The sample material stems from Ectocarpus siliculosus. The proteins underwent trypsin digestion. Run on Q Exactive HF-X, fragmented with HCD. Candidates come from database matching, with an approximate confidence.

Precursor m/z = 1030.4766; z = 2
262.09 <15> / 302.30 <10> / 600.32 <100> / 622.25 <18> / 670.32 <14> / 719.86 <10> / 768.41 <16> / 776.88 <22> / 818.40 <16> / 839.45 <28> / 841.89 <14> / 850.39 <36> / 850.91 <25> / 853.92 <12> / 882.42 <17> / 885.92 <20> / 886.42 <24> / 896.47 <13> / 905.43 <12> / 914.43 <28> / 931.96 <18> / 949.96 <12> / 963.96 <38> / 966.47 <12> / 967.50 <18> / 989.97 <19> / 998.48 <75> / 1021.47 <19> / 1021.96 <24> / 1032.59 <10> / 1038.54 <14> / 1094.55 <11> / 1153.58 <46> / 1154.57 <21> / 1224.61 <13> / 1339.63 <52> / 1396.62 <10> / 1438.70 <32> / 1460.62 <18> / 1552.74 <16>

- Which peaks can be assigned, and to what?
  262.09 -> internal-NM[+15.9949], 600.32 -> b6+, 622.25 -> y6+, 670.32 -> b15++, 719.86 -> b16++, 768.41 -> b8+, 776.88 -> b17++, 839.45 -> b9+, 841.89 -> b18-NH3++, 850.39 -> b18++, 885.92 -> b19++, 886.42 -> b19++ isotope, 896.47 -> b10+, 905.43 -> b20-H2O++, 914.43 -> b20++, 963.96 -> b21++, 967.50 -> b11+, 998.48 -> prec-CH4SO++, 1021.47 -> prec-H2O++, 1021.96 -> prec-NH3++, 1038.54 -> b12+, 1153.58 -> b13+, 1224.61 -> b14+, 1339.63 -> b15+, 1438.70 -> b16+, 1460.62 -> y16+, 1552.74 -> b17+

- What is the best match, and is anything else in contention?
  SRNGGKPAAGAADADVNM[+15.9949]AGVD
Reliability: confident, 99%
Competing matches: -

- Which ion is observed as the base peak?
  m/z 600.32 is due to b6+, that is, the first 6 residues (SRNGGK), charge 1+.

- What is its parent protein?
  50S ribosomal protein L24, chloroplastic (Esi_0091_0005, D7G8N0), residues 150 to 171.